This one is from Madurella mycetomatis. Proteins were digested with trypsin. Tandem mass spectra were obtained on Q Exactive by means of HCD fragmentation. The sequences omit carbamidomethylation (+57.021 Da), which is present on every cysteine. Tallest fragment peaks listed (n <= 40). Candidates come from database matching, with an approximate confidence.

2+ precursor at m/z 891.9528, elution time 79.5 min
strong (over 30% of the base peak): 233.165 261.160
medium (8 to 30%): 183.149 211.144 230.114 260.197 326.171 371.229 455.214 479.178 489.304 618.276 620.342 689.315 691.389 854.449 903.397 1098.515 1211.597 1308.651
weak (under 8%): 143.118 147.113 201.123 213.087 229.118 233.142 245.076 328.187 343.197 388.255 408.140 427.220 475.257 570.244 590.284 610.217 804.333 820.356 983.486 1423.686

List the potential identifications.
* FLVDPIDEYAMTQLK [firm]

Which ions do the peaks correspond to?
233.17 [a2]; 261.16 [b2]; 183.15 [int PI-CO]; 1098.52 [y9]; 326.17 [int DPI]; 1308.65 [y11]; 691.39 [y6]; 489.30 [y4]; 620.34 [y5]; 211.14 [int PI]; 455.21 [int PIDE]; 854.45 [y7]; 1211.60 [y10]; 689.32 [int PIDEYA]; 479.18 [int DEYA]; 371.23 [y3-NH3]; 230.11 [int TQ]; 260.20 [y2]; 618.28 [int PIDEY]; 245.08 [int DE]; 983.49 [y8]; 408.14 [int DEY]; 388.26 [y3]; 1423.69 [y12]; 328.19 [int LVD]; 147.11 [y1]; 343.20 [int TQL]; 229.12 [int ID]; 475.26 [b4]; 213.09 [int DP]; 201.12 [int ID-CO]

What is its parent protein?
Heat shock protein 90 (MMYC01_207924, A0A175VT02), residues 494 to 508.